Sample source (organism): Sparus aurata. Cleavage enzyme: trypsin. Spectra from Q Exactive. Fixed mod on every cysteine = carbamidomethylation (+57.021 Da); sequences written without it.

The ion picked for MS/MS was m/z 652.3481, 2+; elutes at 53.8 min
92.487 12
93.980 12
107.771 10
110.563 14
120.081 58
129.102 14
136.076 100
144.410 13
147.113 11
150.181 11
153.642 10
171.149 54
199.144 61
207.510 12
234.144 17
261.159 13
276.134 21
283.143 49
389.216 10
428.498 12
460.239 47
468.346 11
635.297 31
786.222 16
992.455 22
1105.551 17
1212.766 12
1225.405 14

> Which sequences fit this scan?
VVIFQQEPESK
Probability correct: 99%

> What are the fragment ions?
y1 = 147.113, y2 = 234.144, y4 = 460.239, y9 = 1105.551, b2 = 199.144, y1-H2O = 129.102, a2 = 171.149, internal-IF = 261.159, internal-FQ = 276.134, internal-IFQ = 389.216, imm. F = 120.081

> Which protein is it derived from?
Serine/threonine-protein phosphatase 2A 55 kDa regulatory subunit B (A0A671XV86), residues 53 to 63; number of other genes with the same peptide: 1.

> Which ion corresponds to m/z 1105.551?
The peak at m/z 1105.551 is the ion y9, which here means the last 9 residues (IFQQEPESK), charge 1+.